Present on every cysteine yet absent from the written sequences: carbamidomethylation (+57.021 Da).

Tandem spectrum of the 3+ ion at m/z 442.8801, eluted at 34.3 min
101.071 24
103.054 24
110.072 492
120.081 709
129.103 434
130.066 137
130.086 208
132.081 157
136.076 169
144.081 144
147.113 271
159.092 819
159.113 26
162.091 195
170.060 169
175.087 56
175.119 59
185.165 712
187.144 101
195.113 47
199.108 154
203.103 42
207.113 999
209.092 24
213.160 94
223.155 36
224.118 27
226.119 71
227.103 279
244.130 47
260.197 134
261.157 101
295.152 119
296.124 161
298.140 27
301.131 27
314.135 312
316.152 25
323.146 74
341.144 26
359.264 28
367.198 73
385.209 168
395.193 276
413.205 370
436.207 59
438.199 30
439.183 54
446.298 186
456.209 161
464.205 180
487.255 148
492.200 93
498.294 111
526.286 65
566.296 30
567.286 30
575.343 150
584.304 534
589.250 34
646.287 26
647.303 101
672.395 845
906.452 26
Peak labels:
m/z 147.113: y1
m/z 261.157: y2
m/z 487.255: y4
m/z 244.130: y4++
m/z 584.304: y5
m/z 906.452: y9
m/z 129.103: y1-H2O
m/z 130.086: y1-NH3
m/z 566.296: y5-H2O
m/z 567.286: y5-NH3
m/z 207.113: a2
m/z 301.131: internal-WGG
m/z 323.146: internal-GGAH
m/z 341.144: internal-PEN
m/z 438.199: internal-PPEN
m/z 110.072: Imm-H
m/z 120.081: Imm-F
m/z 159.092: Imm-W
Peptide: SFWGGAHPPENK (90%)
PTMs: none; Formula: C61H83N17O17; Monoisotopic mass: 1325.6153 Da; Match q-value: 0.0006; From protein: Ion-translocating oxidoreductase complex subunit C (nqrA, S6A3L1); Observed mass: 1325.618 Da; Order not shown by the fragments: S1-W3, G4-H7, P9-E10
Probable second peptide in the scan: VLPESVIK, charge 2, m/z 442.78; its peaks: b2 213.160, y2 260.197, y3 359.264, y4 446.298, b5 526.286, y5 575.343, y6 672.395

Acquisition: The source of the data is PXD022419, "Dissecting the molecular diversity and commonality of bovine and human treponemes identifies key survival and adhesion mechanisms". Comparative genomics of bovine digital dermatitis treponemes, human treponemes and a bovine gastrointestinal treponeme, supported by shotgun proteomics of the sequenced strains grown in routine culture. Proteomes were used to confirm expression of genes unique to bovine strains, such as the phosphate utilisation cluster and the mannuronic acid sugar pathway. Conditions of this sample: organism: Treponema pedis; material: cell pellet. The proteins were cleaved with trypsin. Data acquired on Q Exactive.